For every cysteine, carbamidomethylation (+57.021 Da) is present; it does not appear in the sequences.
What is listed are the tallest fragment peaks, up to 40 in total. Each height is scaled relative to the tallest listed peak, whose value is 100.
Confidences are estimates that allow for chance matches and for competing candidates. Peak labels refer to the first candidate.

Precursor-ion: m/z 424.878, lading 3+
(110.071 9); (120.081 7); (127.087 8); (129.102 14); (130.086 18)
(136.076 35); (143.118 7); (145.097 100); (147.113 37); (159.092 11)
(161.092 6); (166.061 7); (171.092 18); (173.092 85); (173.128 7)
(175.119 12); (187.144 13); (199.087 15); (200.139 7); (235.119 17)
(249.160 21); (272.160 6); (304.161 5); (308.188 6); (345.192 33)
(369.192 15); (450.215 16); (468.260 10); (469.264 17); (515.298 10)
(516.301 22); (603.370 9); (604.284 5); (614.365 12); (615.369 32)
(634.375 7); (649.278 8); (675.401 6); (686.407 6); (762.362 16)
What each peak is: y1 at 175.119 | y2 at 304.161 | y5 at 649.278 | y6 at 762.362 | y7²⁺ at 450.215 | a2 at 249.160 | immonium H at 110.071 | immonium Y at 136.076
Best candidate: YLPHLTDEER
Est. probability: 99%
Close rivals: none found
Modified residues: none
Theoretical neutral mass: 1271.6146 Da
Matched intensity: 17%
Bonds covered: 5 of 9
Source protein: Predicted haloacid-halidohydrolase and related hydrolases (A0A0F7SPW7)
Organism: Phaffia rhodozyma
Measured neutral mass: 1271.612 Da
Order taken from the database: Y1-P3, T6-E8

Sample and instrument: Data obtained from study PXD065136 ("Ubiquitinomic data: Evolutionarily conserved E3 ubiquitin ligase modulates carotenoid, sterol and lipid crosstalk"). The sample analysed here came from Phaffia rhodozyma. The sample: strain: CBS 6938; genotype: wild type; material: cells; time: 12 h culture; extract: K-ε-GG ubiquitin remnant peptide enrichment. The proteins were cleaved with trypsin. The mass spectrometer used was Q Exactive HF-X, with HCD as the fragmentation method.